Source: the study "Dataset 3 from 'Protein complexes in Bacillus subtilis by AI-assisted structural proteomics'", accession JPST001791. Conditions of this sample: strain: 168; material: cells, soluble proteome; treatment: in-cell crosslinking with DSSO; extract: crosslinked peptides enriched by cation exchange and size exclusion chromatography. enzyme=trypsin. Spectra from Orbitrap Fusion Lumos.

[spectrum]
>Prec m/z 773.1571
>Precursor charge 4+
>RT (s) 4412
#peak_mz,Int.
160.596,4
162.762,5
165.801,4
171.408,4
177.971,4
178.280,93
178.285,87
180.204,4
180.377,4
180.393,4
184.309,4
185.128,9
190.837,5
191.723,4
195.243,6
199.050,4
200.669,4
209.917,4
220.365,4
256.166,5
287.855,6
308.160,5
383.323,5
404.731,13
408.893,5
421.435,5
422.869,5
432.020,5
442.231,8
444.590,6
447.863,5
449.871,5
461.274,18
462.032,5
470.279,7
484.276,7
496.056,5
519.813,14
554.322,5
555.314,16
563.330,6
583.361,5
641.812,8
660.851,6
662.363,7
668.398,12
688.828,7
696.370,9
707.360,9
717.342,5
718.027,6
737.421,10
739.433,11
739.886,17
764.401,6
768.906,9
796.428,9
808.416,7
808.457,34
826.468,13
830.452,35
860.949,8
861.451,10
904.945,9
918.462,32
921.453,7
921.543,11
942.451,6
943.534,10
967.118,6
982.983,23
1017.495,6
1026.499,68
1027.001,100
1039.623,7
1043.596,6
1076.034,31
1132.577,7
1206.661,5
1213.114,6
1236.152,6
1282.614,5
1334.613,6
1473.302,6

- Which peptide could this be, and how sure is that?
  IAAVEAIASLVSEDELSADYVIPAPFDKR
Estimated confidence: 0.99

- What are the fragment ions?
  662.363 is y5, 830.452 is y7, 943.534 is y8, 660.851 is y11²⁺, 696.370 is y12²⁺, 739.886 is y13²⁺, 796.428 is y14²⁺, 860.949 is y15²⁺, 918.462 is y16²⁺, 982.983 is y17²⁺, 1026.499 is y18²⁺, 1076.034 is y19²⁺, 1132.577 is y20²⁺, 185.128 is b2, 256.166 is b3, 484.276 is b5, 555.314 is b6, 668.398 is b7, 739.433 is b8, 826.468 is b9, 1017.495 is y18-H2O²⁺, 808.457 is b9-H2O, 921.543 is b10-H2O, 768.906 is p-NH3⁴⁺, 861.451 is y15²⁺ M+1, 1027.001 is y18²⁺ M+1

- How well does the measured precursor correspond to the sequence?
  The expected m/z is 773.1565, making the error +0.8 ppm.